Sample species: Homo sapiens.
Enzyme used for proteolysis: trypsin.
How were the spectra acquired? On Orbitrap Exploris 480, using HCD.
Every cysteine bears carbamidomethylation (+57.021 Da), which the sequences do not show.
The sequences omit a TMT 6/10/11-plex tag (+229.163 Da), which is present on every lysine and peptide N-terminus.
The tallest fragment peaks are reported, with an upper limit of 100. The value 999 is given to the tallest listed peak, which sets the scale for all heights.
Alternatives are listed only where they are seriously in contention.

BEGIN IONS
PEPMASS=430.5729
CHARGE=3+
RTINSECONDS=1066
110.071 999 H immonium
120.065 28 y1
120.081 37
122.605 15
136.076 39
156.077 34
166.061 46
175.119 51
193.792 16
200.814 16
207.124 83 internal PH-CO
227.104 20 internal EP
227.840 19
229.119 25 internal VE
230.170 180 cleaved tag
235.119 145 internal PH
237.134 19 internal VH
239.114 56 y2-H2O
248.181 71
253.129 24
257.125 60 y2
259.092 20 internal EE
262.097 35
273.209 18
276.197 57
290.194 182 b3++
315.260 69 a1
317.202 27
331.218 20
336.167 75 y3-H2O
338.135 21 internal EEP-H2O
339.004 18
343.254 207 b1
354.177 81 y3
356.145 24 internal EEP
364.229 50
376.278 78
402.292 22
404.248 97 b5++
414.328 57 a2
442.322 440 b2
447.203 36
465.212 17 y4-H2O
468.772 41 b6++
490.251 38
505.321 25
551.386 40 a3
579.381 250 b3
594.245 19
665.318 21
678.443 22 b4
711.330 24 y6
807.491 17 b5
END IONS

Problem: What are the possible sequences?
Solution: LVHVEEPHT
Match probability: 0.99
Competing matches: nothing close

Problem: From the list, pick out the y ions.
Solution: y1, y2, y3 and y6.

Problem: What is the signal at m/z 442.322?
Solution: m/z 442.322: b2, the first 2 residues (LV), charge 1+.